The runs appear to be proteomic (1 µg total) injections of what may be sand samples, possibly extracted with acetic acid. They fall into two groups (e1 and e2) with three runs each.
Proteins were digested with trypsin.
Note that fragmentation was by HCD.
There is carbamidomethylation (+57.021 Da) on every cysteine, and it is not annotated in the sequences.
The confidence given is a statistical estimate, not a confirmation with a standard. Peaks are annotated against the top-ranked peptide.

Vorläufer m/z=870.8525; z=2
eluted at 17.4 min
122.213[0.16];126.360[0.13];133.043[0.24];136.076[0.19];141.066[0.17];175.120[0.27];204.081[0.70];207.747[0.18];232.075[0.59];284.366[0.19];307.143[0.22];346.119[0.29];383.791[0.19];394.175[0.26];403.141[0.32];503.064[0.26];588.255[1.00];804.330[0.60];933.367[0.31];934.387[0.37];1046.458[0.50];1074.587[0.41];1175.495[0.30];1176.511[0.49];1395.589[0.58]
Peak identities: 307.143: y2; 394.175: y3; 588.255: y5; 804.330: y7; 933.367: y8; 1046.458: y9; 1175.495: y10; 1395.589: y12; 232.075: b2; 346.119: b3; 403.141: b4; 133.043: a1; 204.081: a2; 136.076: immonium Y
Match: CANGYELETDGHSCK
Chance of being right: 0.99
Mods: only the fixed ones | Explained intensity: 68% | Bonds covered: 10 of 14 | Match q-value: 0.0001